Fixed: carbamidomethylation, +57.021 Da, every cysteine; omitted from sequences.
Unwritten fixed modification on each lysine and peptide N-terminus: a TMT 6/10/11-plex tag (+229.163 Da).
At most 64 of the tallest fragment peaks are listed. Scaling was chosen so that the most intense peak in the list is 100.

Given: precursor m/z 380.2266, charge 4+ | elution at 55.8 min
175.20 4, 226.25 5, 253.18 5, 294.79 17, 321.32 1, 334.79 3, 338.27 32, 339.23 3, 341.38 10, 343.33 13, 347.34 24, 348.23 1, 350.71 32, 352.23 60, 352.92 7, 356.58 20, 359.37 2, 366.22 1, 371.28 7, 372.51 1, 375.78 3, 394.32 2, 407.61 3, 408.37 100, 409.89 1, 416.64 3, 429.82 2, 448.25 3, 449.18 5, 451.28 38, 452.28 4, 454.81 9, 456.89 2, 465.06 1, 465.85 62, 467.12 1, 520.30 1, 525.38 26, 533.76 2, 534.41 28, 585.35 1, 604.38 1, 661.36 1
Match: KLDN[+0.9840]HLYR, probability 0.95
Formula: C63[13C]8H114N16[15N]2O18
Calculated mass: 1516.8768 Da
Error: +0.4 ppm
Cleavages seen: 5 of 7
From protein: Ribosomal protein L19 (PAPYR_10548, A0ABQ8U7J0)
Protein's organism: Paratrimastix pyriformis
Ions assigned: y1 at 175.20, y3++ at 226.25, y4++ at 294.79, y2 at 338.27, b2++ or b5-H2O+++ at 350.71, y5++ at 352.23, b5+++ at 356.58, b3++ at 408.37, y3 at 451.28, y3 13C at 452.28, b4++ at 465.85, b5-H2O++ at 525.38, b5++ at 534.41

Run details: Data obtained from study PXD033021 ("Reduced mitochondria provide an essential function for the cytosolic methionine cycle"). Sample source (organism): Paratrimastix pyriformis. Sample conditions: material: cells; tmt channels: differential centrifugation subcellular fractions (LOPIT). The digesting enzyme was trypsin. The instrument was Orbitrap Fusion, and the fragmentation method was CID. MS2 resolution: low (0.5 m/z tolerance).